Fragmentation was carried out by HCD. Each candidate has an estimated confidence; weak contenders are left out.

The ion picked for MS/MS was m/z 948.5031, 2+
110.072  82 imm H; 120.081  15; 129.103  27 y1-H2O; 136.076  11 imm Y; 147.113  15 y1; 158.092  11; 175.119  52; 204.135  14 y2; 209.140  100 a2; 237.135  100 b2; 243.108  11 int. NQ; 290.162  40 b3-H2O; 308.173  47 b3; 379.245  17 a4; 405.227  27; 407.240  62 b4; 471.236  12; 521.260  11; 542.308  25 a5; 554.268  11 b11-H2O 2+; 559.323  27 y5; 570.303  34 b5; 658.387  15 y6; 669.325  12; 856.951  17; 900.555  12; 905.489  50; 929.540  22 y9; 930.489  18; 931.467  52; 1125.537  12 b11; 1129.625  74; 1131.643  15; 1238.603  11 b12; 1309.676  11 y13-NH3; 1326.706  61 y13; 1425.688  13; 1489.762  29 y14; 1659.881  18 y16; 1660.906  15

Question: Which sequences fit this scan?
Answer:
#1 HVAVYPANDSALVNQLGK (0.99)

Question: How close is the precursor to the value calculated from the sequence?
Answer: Compared with the calculated m/z (948.5023), the error amounts to +0.8 ppm.

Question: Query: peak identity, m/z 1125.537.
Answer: m/z 1125.537 = b11; the first 11 residues (HVAVYPANDSA), charge 1+.

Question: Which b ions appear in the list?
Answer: b2, b3, b4, b5, b11 and b12.